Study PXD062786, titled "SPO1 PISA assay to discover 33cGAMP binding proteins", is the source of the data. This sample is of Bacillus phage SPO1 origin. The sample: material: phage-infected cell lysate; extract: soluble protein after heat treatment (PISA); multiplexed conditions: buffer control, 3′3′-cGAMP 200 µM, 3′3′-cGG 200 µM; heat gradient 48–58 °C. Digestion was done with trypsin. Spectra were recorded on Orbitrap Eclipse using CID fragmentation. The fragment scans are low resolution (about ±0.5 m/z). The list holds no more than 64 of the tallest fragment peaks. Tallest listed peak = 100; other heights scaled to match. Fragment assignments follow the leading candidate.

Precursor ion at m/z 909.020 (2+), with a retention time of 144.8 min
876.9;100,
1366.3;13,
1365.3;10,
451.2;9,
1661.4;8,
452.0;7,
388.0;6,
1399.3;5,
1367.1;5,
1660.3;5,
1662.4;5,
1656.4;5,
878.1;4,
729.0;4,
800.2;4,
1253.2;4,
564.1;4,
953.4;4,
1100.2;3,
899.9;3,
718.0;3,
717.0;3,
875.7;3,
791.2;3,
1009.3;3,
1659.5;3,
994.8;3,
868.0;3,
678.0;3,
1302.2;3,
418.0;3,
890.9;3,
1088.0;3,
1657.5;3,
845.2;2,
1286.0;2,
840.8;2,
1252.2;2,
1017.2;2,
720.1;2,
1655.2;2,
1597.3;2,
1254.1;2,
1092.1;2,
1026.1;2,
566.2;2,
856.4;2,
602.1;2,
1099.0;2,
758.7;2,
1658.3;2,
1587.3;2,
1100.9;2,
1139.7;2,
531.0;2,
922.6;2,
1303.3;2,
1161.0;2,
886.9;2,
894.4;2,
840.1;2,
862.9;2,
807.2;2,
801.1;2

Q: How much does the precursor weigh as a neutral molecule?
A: Neutral mass: 1816.025 Da; formula: (m/z − 1.00728) × 2.

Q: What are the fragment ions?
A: {"451.2": "y1 +K(+304.21)", "566.2": "y2 +D", "729.0": "y3 +Y", "800.2": "y4 +A", "678.0": "b3 +(+304.21)-M(+15.99)PE", "791.2": "b4 +L", "1366.3": "b9", "1009.3": "y6-NH3", "531.0": "b2-H2O", "899.9": "prec-H2O^2", "801.1": "y4+i", "1367.1": "b9+i"}

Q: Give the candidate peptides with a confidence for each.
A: (+304.21)-M(+15.99)PELIIAYDK(+304.21) - confident, 99%

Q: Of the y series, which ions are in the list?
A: y1, y2, y3 and y4.